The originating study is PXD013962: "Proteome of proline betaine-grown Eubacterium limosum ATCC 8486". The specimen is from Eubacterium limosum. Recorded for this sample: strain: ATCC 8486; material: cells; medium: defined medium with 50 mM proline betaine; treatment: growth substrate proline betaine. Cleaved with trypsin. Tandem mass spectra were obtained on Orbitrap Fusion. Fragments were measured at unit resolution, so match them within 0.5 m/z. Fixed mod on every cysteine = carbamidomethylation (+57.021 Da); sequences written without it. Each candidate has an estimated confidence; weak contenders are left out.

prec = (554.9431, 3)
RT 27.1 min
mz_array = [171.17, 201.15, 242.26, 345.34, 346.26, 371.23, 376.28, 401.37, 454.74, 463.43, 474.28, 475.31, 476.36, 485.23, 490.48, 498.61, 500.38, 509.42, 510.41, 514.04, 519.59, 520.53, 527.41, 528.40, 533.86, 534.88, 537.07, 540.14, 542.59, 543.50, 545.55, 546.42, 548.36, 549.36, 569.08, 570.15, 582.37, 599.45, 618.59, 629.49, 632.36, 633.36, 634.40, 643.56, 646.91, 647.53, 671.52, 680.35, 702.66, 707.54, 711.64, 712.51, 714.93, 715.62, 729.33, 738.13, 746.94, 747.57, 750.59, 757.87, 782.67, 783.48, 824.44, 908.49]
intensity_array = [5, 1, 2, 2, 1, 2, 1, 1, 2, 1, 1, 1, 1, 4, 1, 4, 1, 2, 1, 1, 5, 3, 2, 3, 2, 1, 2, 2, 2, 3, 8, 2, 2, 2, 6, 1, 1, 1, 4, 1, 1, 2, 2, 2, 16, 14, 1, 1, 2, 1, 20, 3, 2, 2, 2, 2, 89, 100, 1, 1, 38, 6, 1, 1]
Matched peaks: 519.59 [y9²⁺]; 569.08 [y10²⁺ +V]; 618.59 [y11²⁺ +V]; 646.91 [y12²⁺ +G]; 711.64 [y13²⁺ +E]; 746.94 [y14²⁺ +A]; 498.61 [y14³⁺]; 782.67 [y15²⁺ +A]; 171.17 [b2 +VA]; 527.41 [b6]; 528.40 [y5-NH3]; 509.42 [b6-H2O]
Candidate sequences:
1) VAAEGVVESYIHM(+15.99)GGK (99%)
Modified residues: oxidation on M13
Chemical formula: C72H115N19O24S
Calculated mass: 1661.8083 Da
Precursor error: -0.5 ppm
Backbone bonds with an ion: 7 of 15
Protein match: Elongation factor Ts (tsf, A0AAC9QXP3)
Position in protein: 53-68
Taxon: Eubacterium limosum
Measured neutral mass: 1661.807 Da